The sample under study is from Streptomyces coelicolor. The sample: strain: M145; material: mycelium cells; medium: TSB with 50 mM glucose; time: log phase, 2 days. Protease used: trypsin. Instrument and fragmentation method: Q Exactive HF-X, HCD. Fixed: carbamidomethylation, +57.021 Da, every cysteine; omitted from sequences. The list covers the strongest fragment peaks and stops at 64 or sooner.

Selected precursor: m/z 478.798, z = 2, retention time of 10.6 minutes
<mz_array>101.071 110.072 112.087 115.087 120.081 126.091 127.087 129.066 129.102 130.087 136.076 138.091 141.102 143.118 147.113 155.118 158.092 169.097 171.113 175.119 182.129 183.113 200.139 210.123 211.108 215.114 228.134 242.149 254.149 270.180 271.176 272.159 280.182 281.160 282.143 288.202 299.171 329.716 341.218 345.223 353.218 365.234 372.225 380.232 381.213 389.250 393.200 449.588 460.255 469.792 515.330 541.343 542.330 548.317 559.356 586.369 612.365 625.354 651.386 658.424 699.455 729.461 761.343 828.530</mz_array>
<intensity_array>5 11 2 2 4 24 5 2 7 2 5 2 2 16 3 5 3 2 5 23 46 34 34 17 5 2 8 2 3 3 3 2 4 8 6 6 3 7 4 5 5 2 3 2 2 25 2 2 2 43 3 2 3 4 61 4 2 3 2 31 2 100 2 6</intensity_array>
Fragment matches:
175.119  y1 +R
288.202  y2 +L
389.250  y3 +T
559.356  y4 +K[Acetyl]
280.182  y4^2
658.424  y5 +V
329.716  y5^2
729.461  y6 +A
365.234  y6^2
828.530  y7 +V
228.134  b2 +QV
299.171  b3 +A
158.092  y1-NH3
372.225  y3-NH3
541.343  y4-H2O
542.330  y4-NH3
210.123  b2-H2O
211.108  b2-NH3
281.160  b3-H2O
282.143  b3-NH3
380.232  b4-H2O
381.213  b4-NH3
651.386  b6-H2O
101.071  a1
200.139  a2
271.176  a3
469.792  precursor-H2O^2
171.113  int. VA
254.149  int. K[Acetyl]T-H2O
270.180  int. VK[Acetyl]
272.159  int. K[Acetyl]T
341.218  int. AVK[Acetyl]
112.087  immonium R-NH3
126.091  immonium K(ac)-NH3
143.118  immonium K(ac)
Top hit: QVAVK[Acetyl]TLR
Conf.: 99%
Modifications: acetylation on K5 | Chemical formula: C42H77N13O12 | Calculated mass: 955.5815 Da | Share of listed intensity explained: 73% | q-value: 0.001 | From protein: Probable serine/threonine-protein kinase SCO3848 (SCO3848, Q9XA16) | Position in protein: 36-43 | Residues the ladder does not order: none